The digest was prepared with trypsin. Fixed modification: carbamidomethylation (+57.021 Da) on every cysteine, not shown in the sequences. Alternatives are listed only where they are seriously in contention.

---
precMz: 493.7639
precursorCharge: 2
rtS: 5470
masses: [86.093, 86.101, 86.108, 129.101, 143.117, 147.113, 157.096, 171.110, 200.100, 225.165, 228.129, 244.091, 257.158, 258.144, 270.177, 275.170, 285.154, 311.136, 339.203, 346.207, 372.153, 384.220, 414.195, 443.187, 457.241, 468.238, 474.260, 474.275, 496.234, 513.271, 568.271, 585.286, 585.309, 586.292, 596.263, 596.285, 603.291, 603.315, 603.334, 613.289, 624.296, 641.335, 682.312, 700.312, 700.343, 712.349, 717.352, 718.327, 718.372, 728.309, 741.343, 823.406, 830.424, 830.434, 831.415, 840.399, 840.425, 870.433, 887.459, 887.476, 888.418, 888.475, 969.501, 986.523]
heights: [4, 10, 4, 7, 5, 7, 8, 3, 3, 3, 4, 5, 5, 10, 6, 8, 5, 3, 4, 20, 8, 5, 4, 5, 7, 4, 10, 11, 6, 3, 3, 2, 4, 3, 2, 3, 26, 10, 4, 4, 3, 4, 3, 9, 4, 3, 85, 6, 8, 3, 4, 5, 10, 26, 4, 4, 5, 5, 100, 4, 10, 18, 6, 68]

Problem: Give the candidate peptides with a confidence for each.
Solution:
* VGLNEQAQK 0.99

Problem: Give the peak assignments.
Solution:
ion	m/z
a(2)	129.101
y(1)	147.113
b(2)	157.096
int(NE)	244.091
y(2)-H2O	257.158
y(2)-NH3	258.144
b(3)	270.177
y(2)	275.170
int(GLN)	285.154
y(3)	346.207
int(NEQ)	372.153
b(4)	384.220
int(GLNE)	414.195
int(NEQA)	443.187
y(4)-NH3	457.241
y(4)	474.260
b(5)-NH3	496.234
b(5)	513.271
y(5)-H2O	585.309
y(5)-NH3	586.292
y(5)	603.315
b(6)-NH3	624.296
b(6)	641.335
y(6)-NH3	700.312
b(7)	712.349
y(6)	717.352
b(8)-NH3	823.406
y(7)	830.434
b(8)	840.425
y(8)-NH3	870.433
y(8)	887.459
precursor	986.523

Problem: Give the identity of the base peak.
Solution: What appears at m/z 887.459 is y(8), namely the last 8 residues (GLNEQAQK), charge 1+.